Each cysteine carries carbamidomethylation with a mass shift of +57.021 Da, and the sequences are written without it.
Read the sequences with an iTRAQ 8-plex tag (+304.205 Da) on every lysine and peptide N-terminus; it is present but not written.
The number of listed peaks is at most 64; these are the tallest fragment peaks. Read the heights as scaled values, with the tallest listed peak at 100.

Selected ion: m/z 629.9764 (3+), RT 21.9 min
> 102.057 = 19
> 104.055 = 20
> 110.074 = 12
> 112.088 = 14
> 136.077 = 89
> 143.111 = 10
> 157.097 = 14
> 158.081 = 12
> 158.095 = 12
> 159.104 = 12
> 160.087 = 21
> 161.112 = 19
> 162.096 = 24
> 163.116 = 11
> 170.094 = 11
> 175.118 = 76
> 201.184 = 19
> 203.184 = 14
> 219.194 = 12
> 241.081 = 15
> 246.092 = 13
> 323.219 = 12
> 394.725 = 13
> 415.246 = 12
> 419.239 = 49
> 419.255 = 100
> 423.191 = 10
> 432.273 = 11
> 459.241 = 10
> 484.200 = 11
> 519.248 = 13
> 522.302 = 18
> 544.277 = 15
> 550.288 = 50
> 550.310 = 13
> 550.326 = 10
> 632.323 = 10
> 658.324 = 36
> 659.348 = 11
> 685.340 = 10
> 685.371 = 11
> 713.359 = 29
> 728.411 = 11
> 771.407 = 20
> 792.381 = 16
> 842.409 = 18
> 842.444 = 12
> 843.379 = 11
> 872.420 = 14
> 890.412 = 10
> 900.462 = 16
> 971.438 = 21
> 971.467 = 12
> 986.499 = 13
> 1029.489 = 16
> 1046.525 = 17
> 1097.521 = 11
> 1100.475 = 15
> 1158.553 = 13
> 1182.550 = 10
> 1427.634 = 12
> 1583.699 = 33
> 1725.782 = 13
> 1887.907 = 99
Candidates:
1) NMYEEEINETRR (99%)
Modified residues: only the fixed ones
Elemental formula: C71[13C]7H126N23[15N]O28S
Theoretical neutral mass: 1886.9099 Da
Error: -1.4 ppm
Share of listed intensity explained: 57%
Bond coverage: 8 of 11
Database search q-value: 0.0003
Protein: Lamin B1 (LMNB1, A0ABI7YMP2)
Position in protein: 247-258
Organism: Felis catus
Neutral mass: 1886.907 Da
Residues whose order the peaks leave open: I7-E9, T10-R11
Assigned peaks:
- b1+, 419.255
- prec+, 1887.907
- imm. Y, 136.077
- y1+, 175.118
- b2+, 550.288
- y5-NH3+, 658.324
- b3+, 713.359
- b5+, 971.438
- imm. M, 104.055
- y6-NH3+, 771.407
- a2+, 522.302
- b4+, 842.409
- y8+, 1046.525
- y7-NH3+, 900.462
- y8-NH3+, 1029.489
- y4-NH3+, 544.277
- b6+, 1100.475
- imm. R-NH3, 112.088
- y6++, 394.725
- y9-NH3+, 1158.553
- y1-NH3+, 158.095
- y3-NH3+, 415.246
- a3+, 685.371
- y3+, 432.273
- y7++, 459.241

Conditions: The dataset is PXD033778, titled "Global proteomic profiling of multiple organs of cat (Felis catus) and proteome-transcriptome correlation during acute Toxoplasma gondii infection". Source organism: Felis catus. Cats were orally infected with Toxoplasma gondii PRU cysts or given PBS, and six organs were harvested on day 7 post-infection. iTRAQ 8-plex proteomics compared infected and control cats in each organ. Sample conditions: time: 7 days post-infection. Digestion protease: trypsin. Instrument = TripleTOF 5600.